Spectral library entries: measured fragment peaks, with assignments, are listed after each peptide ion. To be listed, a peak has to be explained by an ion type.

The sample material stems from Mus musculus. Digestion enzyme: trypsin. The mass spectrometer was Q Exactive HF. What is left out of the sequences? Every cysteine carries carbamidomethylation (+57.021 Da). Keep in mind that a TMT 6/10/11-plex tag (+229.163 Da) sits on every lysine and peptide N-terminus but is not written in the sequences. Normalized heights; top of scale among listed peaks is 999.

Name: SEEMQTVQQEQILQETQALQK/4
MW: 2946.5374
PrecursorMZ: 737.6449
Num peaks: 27
101.072 410 immonium Q
104.053 204 immonium M
212.103 373 QT-H2O internal
230.114 180 QT internal
230.170 514 tag ion
240.098 363 QE-H2O internal
242.150 188 QI internal
258.109 334 QE internal
368.157 147 QQE-H2O internal
376.276 999 y1+
386.167 208 QQE internal
446.245 160 b2+
487.308 253 y2-NH3+
504.335 912 y2+
575.288 954 b3+
617.419 528 y3+
678.334 116 a4+
688.457 424 y4+
706.329 659 b4+
806.394 135 a5+
834.388 547 b5+
917.423 539 b6-H2O+
917.561 126 y6+
935.436 466 b6+
1016.493 172 b7-H2O+
1034.504 285 b7+
1162.562 158 b8+
Conf.: high, 99%

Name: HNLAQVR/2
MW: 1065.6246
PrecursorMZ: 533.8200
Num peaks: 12
101.072 131 immonium Q
110.072 163 immonium H
112.087 136 immonium R-NH3
158.093 280 y1-NH3+
175.119 606 y1+
230.171 999 tag ion
367.230 133 b1+
481.273 218 b2+
594.357 113 b3+
665.395 155 b4+
700.411 154 y6+
793.453 104 b5+
Conf.: high, 99%

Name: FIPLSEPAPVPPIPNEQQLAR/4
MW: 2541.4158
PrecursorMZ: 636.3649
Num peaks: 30
102.056 165 immonium E
120.081 120 immonium F
141.102 92 PA-CO internal
169.097 193 PA internal
169.134 211 PV-CO internal
175.119 133 y1+
195.113 102 PP internal
197.129 95 PV internal
212.103 123 PN internal
230.170 509 tag ion
266.150 100 PAP internal
308.197 183 PPI internal
349.244 92 a1+
365.219 145 PAPV internal
377.239 425 b1+
462.272 97 PAPVP internal
462.328 150 a2+
478.252 85 y8++
487.304 113 y4+
490.323 999 b2+
615.358 128 y5+
631.847 113 y11++
700.461 180 b4+
744.401 117 y6+
769.483 145 b5-H2O+
787.494 105 b5+
858.444 170 y7+
916.536 237 b6+
955.497 537 y8+
1262.687 95 y11+
Conf.: high, 99%

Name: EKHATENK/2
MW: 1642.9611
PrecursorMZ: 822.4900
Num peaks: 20
230.170 999 tag ion
331.218 54 a1+
359.213 130 b1+
376.276 147 y1+
490.320 181 y2+
619.362 86 y3+
643.387 117 y7++
688.478 127 a2+
716.473 217 b2+
720.411 174 y4+
791.448 202 y5+
813.980 74 p-NH3++
825.536 144 a3+
853.532 202 b3+
896.575 61 a4+
924.569 124 b4+
928.506 183 y6+
1025.615 61 b5+
1154.658 92 b6+
1268.706 95 b7+
Conf.: high, 99%

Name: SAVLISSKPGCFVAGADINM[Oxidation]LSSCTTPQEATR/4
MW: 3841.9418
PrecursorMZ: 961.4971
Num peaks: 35
175.119 244 y1+
201.124 89 IS internal
226.119 161 PQ internal
230.171 518 tag ion
262.086 207 NM[Oxidation] internal
276.167 113 y2+
315.112 87 PGC internal
317.202 109 b1+
347.204 235 y3+
355.161 128 PQE internal
388.240 221 b2+
426.199 89 PQEA internal
476.248 125 y4+
487.309 396 b3+
600.393 479 b4+
613.899 130 b8-H2O++
622.904 999 b8++
684.333 103 y6-NH3+
701.359 865 y6+
713.478 269 b5+
779.957 216 b11++
800.510 107 b6+
802.407 232 y7+
853.491 386 b12++
903.025 362 b13++
903.451 201 y8+
938.544 239 b14++
967.055 134 b15++
1002.575 108 b16++
1060.087 617 b17++
1063.486 179 y9+
1150.518 310 y10+
1237.550 423 y11+
1244.801 116 b8+
1350.635 115 y12+
Conf.: high, 99%